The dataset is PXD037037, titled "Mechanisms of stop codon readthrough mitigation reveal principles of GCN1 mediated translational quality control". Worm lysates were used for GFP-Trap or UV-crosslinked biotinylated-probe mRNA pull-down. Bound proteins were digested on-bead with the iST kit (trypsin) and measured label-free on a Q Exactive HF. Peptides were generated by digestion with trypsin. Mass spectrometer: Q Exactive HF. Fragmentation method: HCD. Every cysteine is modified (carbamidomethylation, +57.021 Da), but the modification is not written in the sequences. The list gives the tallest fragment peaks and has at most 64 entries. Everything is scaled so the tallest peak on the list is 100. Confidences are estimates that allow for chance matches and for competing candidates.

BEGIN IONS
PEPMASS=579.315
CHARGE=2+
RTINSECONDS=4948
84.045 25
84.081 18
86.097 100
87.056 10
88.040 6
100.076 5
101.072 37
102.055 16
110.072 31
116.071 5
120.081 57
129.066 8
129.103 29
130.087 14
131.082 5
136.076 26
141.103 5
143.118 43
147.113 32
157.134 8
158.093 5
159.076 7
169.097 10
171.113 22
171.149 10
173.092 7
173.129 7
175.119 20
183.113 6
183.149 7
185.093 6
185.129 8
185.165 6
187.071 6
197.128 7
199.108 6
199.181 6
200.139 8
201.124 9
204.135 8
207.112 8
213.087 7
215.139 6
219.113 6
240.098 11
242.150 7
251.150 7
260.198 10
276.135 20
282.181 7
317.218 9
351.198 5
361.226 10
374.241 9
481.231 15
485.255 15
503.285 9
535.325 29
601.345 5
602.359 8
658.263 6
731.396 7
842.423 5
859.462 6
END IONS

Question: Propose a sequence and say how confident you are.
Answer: GLQQEVENLK
Chance of being right: 99%
Alternatives: none

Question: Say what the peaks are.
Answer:
84.045,imm. E-18
84.081,imm. K-17
86.097,imm. L/I
87.056,imm. N
101.072,imm. Q
102.055,imm. E
129.103,y(1)-18
130.087,y(1)-17
143.118,a(2)
147.113,y(1)
171.113,b(2)
260.198,y(2)
374.241,y(3)
485.255,y(8)-18^2+
503.285,y(4)
602.359,y(5)
731.396,y(6)
842.423,y(7)-17
859.462,y(7)